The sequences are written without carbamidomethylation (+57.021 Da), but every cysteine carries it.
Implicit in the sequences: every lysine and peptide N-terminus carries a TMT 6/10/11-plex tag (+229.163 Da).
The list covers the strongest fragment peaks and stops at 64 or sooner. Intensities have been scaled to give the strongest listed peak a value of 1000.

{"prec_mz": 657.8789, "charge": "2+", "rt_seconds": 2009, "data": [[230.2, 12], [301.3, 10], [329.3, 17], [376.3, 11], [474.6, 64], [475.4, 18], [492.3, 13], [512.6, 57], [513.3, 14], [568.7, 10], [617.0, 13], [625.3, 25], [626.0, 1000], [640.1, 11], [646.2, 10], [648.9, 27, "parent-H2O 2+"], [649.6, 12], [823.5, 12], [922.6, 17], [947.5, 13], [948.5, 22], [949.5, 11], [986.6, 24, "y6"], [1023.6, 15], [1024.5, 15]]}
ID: VYTM(+15.99)AQK
Assignment confidence: 90%
Alternative assignments: none found
Theoretical neutral mass: 1313.7419 Da; Precursor mass error: +1.0 ppm; Backbone bonds with an ion: 1 of 6; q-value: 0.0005; Taxon: Homo sapiens; Order not shown by the fragments: Y2-K7

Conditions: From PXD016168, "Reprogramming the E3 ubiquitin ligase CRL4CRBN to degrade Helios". This one is from Homo sapiens. Recorded for this sample: run type: fraction series; strain: Jurkat; material: cells; health: T-cell acute lymphoblastic leukemia cell line; time: 4 hours; tmt channels: vehicle (DMSO) x3, ALV1 1 µM, ALV2 1 µM; fraction: 24. Protease used: trypsin. The instrument in this experiment was Orbitrap Fusion Lumos; ions were fragmented by CID. Fragments were measured at unit resolution, so match them within 0.5 m/z.